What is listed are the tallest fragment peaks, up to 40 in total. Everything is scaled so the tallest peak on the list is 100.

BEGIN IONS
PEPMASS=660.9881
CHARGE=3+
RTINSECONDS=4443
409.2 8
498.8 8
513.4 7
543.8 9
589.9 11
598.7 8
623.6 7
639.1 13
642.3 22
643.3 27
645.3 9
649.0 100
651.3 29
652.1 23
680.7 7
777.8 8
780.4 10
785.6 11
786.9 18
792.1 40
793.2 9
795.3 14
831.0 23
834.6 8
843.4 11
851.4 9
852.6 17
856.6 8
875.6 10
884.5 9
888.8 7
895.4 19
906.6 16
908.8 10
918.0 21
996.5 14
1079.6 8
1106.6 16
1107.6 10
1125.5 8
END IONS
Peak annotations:
y3+: 409.2
y5+: 651.3
y6+: 780.4
y7+: 895.4
y8+: 996.5
y8++: 498.8
y9+: 1125.5
y10++: 598.7
b7+: 785.6
b8+: 856.6
b10++: 543.8
b14++: 786.9
b15++: 852.6
y10-H2O++: 589.9
b15-H2O++: 843.4
Possible identities: {"EKLVESVAETDEELMMK": "99%"}
Molecular formula: C83H141N19O32S2
Calculated monoisotopic mass: 1979.9431 Da
Precursor mass error: -0.3 ppm
Share of listed intensity explained: 30%
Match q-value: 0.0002
Protein match: Elongation factor G (fusA, Q18CF4)
Location: 212-228
Order not fixed by the main ion series: E1-V7, E13-L14, M16-K17

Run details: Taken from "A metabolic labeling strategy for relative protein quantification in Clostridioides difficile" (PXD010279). The origin of the sample is Clostridioides difficile 630. Experimental condition: strain: 630Δerm; material: cells; extract: cytosolic protein fraction; medium: brain heart infusion (BHI) complex medium; time: late exponential phase; internal standard: 15N-labelled cells grown on 15N-CDCM. Protease for the digest: trypsin. Acquisition details: instrument LTQ Orbitrap Velos, fragmentation CID. Expect fragment mass errors of up to 0.5 m/z.